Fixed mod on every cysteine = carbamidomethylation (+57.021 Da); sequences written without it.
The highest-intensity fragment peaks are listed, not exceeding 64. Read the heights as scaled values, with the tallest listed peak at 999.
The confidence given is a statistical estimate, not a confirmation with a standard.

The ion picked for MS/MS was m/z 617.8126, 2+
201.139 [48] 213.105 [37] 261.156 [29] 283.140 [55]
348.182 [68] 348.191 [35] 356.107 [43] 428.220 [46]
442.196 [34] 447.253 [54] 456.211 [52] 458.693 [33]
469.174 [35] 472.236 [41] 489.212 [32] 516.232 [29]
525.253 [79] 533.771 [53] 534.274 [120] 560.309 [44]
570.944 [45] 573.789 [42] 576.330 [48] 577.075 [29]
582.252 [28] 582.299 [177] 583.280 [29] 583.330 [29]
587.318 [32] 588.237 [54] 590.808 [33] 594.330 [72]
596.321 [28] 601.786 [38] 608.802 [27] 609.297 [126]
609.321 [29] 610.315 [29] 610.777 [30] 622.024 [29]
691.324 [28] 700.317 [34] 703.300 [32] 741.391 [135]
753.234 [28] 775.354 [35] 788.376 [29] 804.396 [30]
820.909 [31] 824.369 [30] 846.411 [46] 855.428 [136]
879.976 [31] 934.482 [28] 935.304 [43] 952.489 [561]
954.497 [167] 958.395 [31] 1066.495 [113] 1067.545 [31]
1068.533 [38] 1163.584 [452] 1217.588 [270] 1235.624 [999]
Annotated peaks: 283.140 (b3) | 348.191 (y4) | 428.220 (y8 2+) | 447.253 (y5) | 525.253 (y10-NH3 2+) | 533.771 (y10 2+) | 573.789 (y11-NH3 2+) | 582.299 (y11 2+) | 594.330 (y6) | 608.802 (parent-H2O 2+) | 609.297 (parent-NH3 2+) | 741.391 (y7) | 788.376 (b7) | 855.428 (y8) | 934.482 (y9-H2O) | 952.489 (y9) | 1163.584 (y11)
Ranked matches:
1. APNPNFFVGGSK (near certain)
Formula: C57H83N15O16 | Calculated mass: 1233.6142 Da | Precursor mass error: -2.9 ppm | Backbone bonds with an ion: 8 of 11 | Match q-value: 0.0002 | Protein match: TonB-dependent receptor (CCNA_03023, A0A0H3CAJ6) | Residues: 406-417 | Observed mass: 1233.611 Da | Termini: one end was not made by the enzyme

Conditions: The sample analysed here came from Caulobacter vibrioides NA1000. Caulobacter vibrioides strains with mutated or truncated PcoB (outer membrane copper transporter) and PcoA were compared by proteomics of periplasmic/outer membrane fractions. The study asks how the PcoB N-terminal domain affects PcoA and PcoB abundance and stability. Sample conditions: strain: NA1000; medium: PYE. The digesting enzyme was trypsin. The spectra were recorded on timsTOF Pro.